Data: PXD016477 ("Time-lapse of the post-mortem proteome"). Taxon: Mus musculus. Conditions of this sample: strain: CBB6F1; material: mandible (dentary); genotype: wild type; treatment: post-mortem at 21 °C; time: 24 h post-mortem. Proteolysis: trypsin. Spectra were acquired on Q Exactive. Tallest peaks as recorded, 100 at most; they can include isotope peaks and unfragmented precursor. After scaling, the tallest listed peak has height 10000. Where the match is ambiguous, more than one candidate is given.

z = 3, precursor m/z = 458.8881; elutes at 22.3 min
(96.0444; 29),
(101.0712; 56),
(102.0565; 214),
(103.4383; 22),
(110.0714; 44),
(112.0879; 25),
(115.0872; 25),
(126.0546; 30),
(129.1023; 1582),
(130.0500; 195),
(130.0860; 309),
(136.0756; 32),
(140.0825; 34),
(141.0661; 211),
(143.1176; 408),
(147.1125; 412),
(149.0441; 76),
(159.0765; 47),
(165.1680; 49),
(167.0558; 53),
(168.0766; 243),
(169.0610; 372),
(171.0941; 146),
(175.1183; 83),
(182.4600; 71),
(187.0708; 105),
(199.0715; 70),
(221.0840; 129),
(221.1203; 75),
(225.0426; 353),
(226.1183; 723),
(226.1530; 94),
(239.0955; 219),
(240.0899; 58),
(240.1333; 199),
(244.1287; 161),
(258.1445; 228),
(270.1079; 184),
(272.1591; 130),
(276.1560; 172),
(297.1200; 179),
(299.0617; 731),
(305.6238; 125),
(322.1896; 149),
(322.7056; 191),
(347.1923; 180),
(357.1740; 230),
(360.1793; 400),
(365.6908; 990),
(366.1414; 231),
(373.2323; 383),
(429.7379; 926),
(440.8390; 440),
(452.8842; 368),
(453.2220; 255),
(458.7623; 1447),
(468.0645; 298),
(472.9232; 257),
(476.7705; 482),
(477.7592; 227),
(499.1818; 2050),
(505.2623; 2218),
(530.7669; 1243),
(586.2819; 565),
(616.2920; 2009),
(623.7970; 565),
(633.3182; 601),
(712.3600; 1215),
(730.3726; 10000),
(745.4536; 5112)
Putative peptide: QGESDKPQGTAEK - confident
Precursor error: +0.1 ppm; Backbone bonds with an ion: 9 of 12; Protein match: Dentin sialophosphoprotein (Dspp, P97399); Order taken from the database: G2-E3, S4-D5, G9-T10
What each peak is: 101.07 is a1, 102.06 is immonium E, 129.10 is y1-H2O, 130.09 is y1-NH3, 141.07 is int(GT-H2O), 147.11 is y1, 159.08 is int(GT), 168.08 is b2-H2O, 169.06 is b2-NH3, 187.07 is int(GE), 226.12 is int(PQ), 226.15 is int(KP), 244.13 is y5-H2O^2+, 258.14 is y2-H2O, 276.16 is y2, 297.12 is b3-H2O, 347.19 is y3, 357.17 is y7-NH3^2+, 365.69 is y7^2+, 429.74 is y8^2+, 452.88 is precursor-H2O^3+, 453.22 is precursor-H2O^3+ iso1, 499.18 is b5-H2O, 505.26 is y5, 530.77 is y10^2+, 586.28 is y11-H2O^2+, 616.29 is y6-NH3, 623.80 is y12^2+, 633.32 is y6, 712.36 is y7-H2O, 730.37 is y7